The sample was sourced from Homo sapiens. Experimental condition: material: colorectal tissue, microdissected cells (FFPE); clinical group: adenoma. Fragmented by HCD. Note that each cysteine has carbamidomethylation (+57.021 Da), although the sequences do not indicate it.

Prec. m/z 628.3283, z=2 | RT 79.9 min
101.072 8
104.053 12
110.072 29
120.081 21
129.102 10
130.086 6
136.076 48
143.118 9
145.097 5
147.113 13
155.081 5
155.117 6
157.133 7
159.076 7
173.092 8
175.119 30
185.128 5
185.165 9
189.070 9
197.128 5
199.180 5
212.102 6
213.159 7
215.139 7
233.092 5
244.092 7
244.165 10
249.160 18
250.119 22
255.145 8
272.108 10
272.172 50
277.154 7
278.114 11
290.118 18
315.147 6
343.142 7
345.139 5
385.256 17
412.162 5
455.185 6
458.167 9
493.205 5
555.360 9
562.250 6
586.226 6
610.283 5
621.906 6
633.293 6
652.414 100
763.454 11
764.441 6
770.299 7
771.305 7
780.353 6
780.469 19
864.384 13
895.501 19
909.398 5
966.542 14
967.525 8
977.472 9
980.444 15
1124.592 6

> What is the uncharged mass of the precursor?
1254.642 Da, where the mass equals 2 times (m/z − 1.00728).

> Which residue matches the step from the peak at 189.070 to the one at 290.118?
A difference of 101.048 is observed; it matches threonine (T), residue mass 101.048.

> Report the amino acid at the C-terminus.
That is arginine (R).

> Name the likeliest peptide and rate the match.
1. MGTADQPGLIPR (99%)

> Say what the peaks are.
101.072 = Q immonium, 104.053 = M immonium, 145.097 = internal-TA-CO, 155.081 = internal-PG, 159.076 = internal-GT, 173.092 = internal-TA, 175.119 = y1, 189.070 = b2, 244.092 = internal-DQ, 255.145 = y2-NH3, 272.108 = b3-H2O, 272.172 = y2, 290.118 = b3, 343.142 = b4-H2O, 345.139 = internal-GTAD, 385.256 = y3, 458.167 = b5-H2O, 555.360 = y5, 586.226 = b6-H2O, 652.414 = y6, 763.454 = y7-NH3, 780.469 = y7, 895.501 = y8, 966.542 = y9, 1124.592 = y11

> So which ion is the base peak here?
At m/z 652.414 the ion is y6, which denotes the last 6 residues (PGLIPR), charge 1+.

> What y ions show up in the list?
y1, y2, y3, y5, y6, y7, y8, y9 and y11.

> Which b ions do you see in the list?
b2 and b3.